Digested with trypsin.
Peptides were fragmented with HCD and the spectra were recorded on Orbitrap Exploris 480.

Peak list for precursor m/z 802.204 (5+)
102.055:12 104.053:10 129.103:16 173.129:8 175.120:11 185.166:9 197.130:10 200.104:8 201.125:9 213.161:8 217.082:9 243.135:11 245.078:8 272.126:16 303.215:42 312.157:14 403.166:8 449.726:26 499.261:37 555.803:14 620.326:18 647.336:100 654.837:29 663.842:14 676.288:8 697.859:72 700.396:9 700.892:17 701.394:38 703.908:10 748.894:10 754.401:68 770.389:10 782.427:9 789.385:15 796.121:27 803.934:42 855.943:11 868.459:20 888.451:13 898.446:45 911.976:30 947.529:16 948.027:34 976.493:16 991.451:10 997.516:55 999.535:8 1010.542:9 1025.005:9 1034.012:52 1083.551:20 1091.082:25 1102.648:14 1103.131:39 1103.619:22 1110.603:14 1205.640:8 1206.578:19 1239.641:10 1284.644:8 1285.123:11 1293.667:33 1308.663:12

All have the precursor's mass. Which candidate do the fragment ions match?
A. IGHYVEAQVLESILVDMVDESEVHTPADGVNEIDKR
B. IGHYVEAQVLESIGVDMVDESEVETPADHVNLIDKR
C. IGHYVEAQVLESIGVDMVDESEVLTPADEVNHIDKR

IGHYVEAQVLESIGVDMVDESEVLTPADEVNHIDKR, option C. Tally of matched b and y ions: 12 for A, 22 for B and 27 for C.

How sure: 99%
What each peak is: {"y(11)(2+)": 647.336, "y(12)(2+)": 697.859, "y(13)(2+)": 754.401, "b(9)": 997.516, "y(18)(2+)": 1034.012, "b(8)": 898.446, "y(14)(2+)": 803.934, "y(2)": 303.215, "b(9)(2+)": 499.261, "y(11)": 1293.667, "y(16)(2+)": 911.976, "b(12)-18(2+)": 654.837, "b(8)(2+)": 449.726, "y(15)(2+)": 868.459, "y(19)(2+)": 1083.551, "y(21)(2+)": 1206.578, "b(11)(2+)": 620.326, "y(17)(2+)": 976.493, "int(GVD)": 272.126, "b(12)(2+)": 663.842, "b(10)": 1110.603, "b(10)(2+)": 555.803, "imm. E": 102.055, "b(12)-18": 1308.663, "b(16)(2+)": 855.943, "y(1)": 175.120, "int(LE)": 243.135, "b(7)": 770.389, "imm. M": 104.053, "b(11)": 1239.641, "b(14)(2+)": 748.894, "y(8)": 1010.542, "int(SI)": 201.125, "y(6)": 782.427, "int(VL-28)": 185.166, "int(ES)": 217.082, "y(18)-18(2+)": 1025.005, "int(AQ)": 200.104, "int(DE)": 245.078, "int(VL)": 213.161, "int(GVDM)": 403.166, "int(SI-28)": 173.129}